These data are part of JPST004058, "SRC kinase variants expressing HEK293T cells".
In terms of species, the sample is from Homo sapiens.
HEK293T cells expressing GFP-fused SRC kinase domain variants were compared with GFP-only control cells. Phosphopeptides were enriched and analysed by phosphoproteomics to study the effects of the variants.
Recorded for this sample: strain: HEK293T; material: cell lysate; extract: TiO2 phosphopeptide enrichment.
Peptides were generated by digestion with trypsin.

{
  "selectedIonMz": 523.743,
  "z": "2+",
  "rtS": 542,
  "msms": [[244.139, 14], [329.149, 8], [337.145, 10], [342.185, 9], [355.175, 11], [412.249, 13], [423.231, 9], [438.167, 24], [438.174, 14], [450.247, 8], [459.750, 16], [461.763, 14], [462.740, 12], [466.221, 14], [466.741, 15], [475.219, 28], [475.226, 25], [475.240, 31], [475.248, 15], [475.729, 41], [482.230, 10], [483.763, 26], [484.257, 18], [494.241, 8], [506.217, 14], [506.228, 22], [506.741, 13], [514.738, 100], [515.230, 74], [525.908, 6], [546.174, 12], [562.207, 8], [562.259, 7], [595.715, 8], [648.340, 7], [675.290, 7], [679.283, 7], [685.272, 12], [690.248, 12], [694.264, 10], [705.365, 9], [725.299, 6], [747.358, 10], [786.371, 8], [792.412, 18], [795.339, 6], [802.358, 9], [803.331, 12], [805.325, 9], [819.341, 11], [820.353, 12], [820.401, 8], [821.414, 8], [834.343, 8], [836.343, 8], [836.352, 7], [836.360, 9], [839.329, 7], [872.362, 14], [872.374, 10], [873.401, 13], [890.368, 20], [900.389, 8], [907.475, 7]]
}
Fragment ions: 562.207 y4, 675.290 y5, 803.331 y6, 890.368 y7, 244.139 b2, 648.340 b5, 705.365 b6, 872.362 b7, 792.412 y7-H3PO4, 355.175 b3-NH3, 514.738 prec-H2O^2, 515.230 prec-NH3^2
Leading candidate: RSQIYGS[+79.9663]R (prob. 0.50); else RSQIY[+79.9663]GSR (prob. 0.50)
Protein's organism: Homo sapiens